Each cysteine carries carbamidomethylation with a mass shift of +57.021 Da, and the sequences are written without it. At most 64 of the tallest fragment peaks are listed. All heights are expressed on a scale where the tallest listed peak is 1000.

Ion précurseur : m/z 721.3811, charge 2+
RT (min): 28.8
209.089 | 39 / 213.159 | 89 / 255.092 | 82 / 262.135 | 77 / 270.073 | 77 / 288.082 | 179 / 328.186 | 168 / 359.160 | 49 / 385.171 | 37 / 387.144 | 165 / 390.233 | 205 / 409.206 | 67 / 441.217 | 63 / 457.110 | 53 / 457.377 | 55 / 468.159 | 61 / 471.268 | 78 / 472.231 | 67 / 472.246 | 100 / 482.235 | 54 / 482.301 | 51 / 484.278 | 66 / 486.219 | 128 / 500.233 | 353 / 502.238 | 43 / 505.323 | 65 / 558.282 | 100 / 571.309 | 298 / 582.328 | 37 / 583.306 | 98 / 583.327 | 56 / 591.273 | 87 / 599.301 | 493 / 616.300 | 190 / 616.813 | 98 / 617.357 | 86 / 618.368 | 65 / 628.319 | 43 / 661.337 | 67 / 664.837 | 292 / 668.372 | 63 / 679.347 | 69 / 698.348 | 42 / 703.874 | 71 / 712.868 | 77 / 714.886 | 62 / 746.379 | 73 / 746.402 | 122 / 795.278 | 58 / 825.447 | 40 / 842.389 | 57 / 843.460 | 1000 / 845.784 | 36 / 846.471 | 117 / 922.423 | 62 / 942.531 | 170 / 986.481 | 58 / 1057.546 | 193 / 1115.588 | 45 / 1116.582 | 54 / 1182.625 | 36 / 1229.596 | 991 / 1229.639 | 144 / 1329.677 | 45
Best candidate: IVDGDVPENLKDK
Confidence in the match: 99%
Lower-ranked matches: none close
Mods: none; Chemical formula: C62H104N16O23; Calculated monoisotopic mass: 1440.7460 Da; Bonds covered: 10 of 12; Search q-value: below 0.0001; Neutral mass: 1440.748 Da; Order not shown by the fragments: N9-L10, D12-K13
Peaks accounted for:
209.089 | 39 unknown / 213.159 | 89 b2 / 255.092 | 82 unknown / 262.135 | 77 y2 / 270.073 | 77 unknown / 288.082 | 179 int. DGD / 328.186 | 168 b3 / 359.160 | 49 unknown / 385.171 | 37 unknown / 387.144 | 165 unknown / 390.233 | 205 y3 / 409.206 | 67 unknown / 441.217 | 63 unknown / 457.110 | 53 unknown / 457.377 | 55 unknown / 468.159 | 61 unknown / 471.268 | 78 unknown / 472.231 | 67 unknown / 472.246 | 100 unknown / 482.235 | 54 unknown / 482.301 | 51 unknown / 484.278 | 66 unknown / 486.219 | 128 unknown / 500.233 | 353 b5 / 502.238 | 43 unknown / 505.323 | 65 unknown / 558.282 | 100 unknown / 571.309 | 298 a6 / 582.328 | 37 unknown / 583.306 | 98 unknown / 583.327 | 56 unknown / 591.273 | 87 unknown / 599.301 | 493 b6 / 616.300 | 190 unknown / 616.813 | 98 unknown / 617.357 | 86 y5 / 618.368 | 65 unknown / 628.319 | 43 unknown / 661.337 | 67 unknown / 664.837 | 292 y12^2 / 668.372 | 63 unknown / 679.347 | 69 unknown / 698.348 | 42 unknown / 703.874 | 71 unknown / 712.868 | 77 p-NH3^2 / 714.886 | 62 unknown / 746.379 | 73 unknown / 746.402 | 122 y6 / 795.278 | 58 unknown / 825.447 | 40 y7-H2O / 842.389 | 57 unknown / 843.460 | 1000 y7 / 845.784 | 36 unknown / 846.471 | 117 unknown / 922.423 | 62 unknown / 942.531 | 170 y8 / 986.481 | 58 unknown / 1057.546 | 193 y9 / 1115.588 | 45 unknown / 1116.582 | 54 unknown / 1182.625 | 36 unknown / 1229.596 | 991 y11 / 1229.639 | 144 unknown / 1329.677 | 45 unknown

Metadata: Organism: Flavobacterium johnsoniae. Experimental condition: medium: CYE medium. Cleaved with trypsin. The experiment used timsTOF Pro as its mass spectrometer.